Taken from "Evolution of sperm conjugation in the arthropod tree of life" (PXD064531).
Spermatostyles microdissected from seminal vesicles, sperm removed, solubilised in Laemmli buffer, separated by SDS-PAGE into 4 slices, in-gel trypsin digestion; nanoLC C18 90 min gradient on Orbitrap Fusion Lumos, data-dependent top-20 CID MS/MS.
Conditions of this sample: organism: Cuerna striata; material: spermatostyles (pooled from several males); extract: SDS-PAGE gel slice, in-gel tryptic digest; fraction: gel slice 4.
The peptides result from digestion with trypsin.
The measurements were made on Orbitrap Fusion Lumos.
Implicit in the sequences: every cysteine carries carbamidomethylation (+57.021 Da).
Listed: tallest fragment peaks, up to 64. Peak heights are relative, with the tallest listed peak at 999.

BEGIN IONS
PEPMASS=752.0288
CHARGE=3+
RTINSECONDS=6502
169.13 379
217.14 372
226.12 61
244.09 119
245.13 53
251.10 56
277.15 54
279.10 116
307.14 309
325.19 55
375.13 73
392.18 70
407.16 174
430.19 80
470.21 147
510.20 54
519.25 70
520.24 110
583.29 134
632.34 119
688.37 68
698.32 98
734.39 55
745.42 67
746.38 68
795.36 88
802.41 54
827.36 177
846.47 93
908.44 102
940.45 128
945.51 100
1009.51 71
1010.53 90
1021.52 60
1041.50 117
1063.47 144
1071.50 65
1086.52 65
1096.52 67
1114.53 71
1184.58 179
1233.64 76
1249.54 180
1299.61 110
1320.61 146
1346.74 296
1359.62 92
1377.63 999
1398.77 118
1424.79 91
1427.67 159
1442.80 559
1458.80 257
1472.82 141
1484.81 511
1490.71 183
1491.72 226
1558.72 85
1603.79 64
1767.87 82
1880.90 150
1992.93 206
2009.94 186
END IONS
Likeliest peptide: unassigned
Precursor neutral mass: 2253.065 Da